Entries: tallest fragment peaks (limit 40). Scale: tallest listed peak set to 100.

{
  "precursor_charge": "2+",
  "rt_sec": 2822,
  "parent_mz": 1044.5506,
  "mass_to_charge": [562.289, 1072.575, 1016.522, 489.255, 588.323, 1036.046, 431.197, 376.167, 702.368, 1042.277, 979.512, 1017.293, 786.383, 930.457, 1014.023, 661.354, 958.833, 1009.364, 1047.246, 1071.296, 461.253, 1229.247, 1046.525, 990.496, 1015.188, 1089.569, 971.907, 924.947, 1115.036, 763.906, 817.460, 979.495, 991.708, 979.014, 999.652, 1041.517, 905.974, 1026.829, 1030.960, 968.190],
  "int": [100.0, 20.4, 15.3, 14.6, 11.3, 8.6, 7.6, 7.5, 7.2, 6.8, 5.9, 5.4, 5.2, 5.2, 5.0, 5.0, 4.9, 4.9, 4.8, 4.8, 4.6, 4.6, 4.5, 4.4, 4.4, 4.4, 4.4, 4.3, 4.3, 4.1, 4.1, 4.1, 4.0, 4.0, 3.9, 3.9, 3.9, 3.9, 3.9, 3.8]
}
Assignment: PMFIVNTNVPRASVPEGFL
Certainty: probable, 90%
Not ruled out: none in contention
Modifications: none; Chemical formula: C96H150N24O26S; Theoretical neutral mass: 2087.0874 Da; Backbone bonds with an ion: 8 of 18; Protein: Macrophage migration inhibitory factor (Mif, P34884); Species: Mus musculus; Stretches of unproven order: P1-F3, T7-V9, P10-S13, P15-F18
Fragment annotation: 562.289 [y5]; 661.354 [y6 +V]; 1072.575 [y10]; 376.167 [b3 +PMF]; 489.255 [b4 +I]; 588.323 [b5 +V]; 702.368 [b6 +N]; 1016.522 [b9 +TNV]; 763.906 [b14++]; 979.014 [b18++]; 786.383 [b7-NH3]; 1036.046 [precursor-NH3++]; 979.512 [b18++ isotope]

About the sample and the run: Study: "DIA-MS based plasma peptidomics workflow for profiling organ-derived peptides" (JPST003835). The material is from Mus musculus. Sample details: material: cerebellum; extract: endogenous peptide extract. The spectra come from peptides that were not subjected to protease digestion. MS used: timsTOF HT.